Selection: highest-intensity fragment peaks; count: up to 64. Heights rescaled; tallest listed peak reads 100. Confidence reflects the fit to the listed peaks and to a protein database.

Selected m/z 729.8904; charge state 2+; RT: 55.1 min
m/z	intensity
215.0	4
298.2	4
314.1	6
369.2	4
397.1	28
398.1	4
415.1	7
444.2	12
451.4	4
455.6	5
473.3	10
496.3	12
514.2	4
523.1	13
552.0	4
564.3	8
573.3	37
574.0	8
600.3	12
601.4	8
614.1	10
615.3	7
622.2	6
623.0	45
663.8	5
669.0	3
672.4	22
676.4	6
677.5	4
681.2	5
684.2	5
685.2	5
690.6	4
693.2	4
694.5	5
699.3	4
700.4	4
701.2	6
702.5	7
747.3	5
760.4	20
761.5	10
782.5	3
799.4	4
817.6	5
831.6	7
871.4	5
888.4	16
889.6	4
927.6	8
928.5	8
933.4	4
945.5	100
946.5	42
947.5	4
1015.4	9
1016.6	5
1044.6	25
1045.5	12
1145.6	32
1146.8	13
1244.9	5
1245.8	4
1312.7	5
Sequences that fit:
* DVVTVGQC(cam)RPLSK [0.99]
Mass error: +0.1 ppm
Cleavages seen: 10 of 12
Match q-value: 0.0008
Fragment annotation: 444.2 y4+, 600.3 y5+, 760.4 y6+, 888.4 y7+, 945.5 y8+, 473.3 y8++, 1044.6 y9+, 523.1 y9++, 1145.6 y10+, 573.3 y10++, 623.0 y11++, 672.4 y12++, 215.0 b2+, 314.1 b3+, 415.1 b4+, 514.2 b5+, 699.3 b7+, 1015.4 b9+, 1312.7 b12+, 871.4 y7-NH3+, 928.5 y8-NH3+, 564.3 y10-H2O++, 397.1 b4-H2O+, 496.3 b5-H2O+, 398.1 b4-H2O+ iso1, 761.5 y6+ iso1, 946.5 y8+ iso1, 1016.6 b9+ iso1, 1045.5 y9+ iso1

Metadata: Sample origin: Schizosaccharomyces pombe OY26. Conditions of this sample: strain: oy26; material: whole cell lysate; extract: in-gel digest with AspN. Protein digestion was performed with Asp-N. Setup: LTQ Orbitrap Elite, CID. Fragment tolerance: 0.5 m/z.